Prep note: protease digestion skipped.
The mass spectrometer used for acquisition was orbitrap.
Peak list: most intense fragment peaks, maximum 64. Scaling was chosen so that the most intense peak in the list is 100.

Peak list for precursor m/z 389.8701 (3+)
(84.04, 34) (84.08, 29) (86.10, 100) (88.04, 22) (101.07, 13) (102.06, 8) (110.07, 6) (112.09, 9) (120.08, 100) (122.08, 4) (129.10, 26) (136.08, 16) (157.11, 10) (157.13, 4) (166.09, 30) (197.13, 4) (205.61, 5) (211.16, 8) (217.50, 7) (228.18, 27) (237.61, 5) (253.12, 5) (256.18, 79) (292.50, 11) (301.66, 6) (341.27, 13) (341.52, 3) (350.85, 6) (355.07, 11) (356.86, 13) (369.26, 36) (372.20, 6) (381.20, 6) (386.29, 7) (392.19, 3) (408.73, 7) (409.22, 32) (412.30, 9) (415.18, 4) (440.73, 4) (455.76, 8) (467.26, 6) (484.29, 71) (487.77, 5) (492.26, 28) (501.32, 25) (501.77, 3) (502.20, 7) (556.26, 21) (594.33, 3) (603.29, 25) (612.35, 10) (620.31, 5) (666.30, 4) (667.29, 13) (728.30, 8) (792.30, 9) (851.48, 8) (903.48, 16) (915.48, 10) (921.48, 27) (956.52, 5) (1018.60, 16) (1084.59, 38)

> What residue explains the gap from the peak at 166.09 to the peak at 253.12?
The gap comes to 87.03. The residue that fits is serine (S), residue mass 87.03.

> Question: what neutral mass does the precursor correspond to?
Result 1166.588 Da; calc: (m/z − 1.00728) × 3.

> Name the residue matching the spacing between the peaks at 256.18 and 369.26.
A gap of 113.08 fits leucine or isoleucine (L/I), residue mass 113.08.

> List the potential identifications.
RVLDQM(ox)RSF
Reliability: firm, 99%

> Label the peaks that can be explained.
ion	m/z
Imm-L/I	86.10
Imm-D	88.04
Imm-Q	101.07
Imm-R-NH3	112.09
b2-NH3++	120.08
y1	166.09
a2	228.18
y2	253.12
b2	256.18
a3	341.27
b3	369.26
y3-NH3	392.19
y3	409.22
b4-NH3	467.26
b4	484.29
b8++	501.77
y4	556.26
b5-H2O	594.33
b5	612.35
y5-CH4SO	620.31
y5-H2O	666.30
y5-NH3	667.29
b7-CH4SO	851.48
b7	915.48

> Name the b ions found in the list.
b2, b3, b4, b5, b7 and b8.

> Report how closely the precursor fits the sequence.
Error in ppm: +1.6 (calculated m/z 389.8695).

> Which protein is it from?
Alpha-N-acetylglucosaminidase (NAGLU, P54802), residues 228 to 236.

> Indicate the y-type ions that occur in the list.
y1, y2, y3 and y4.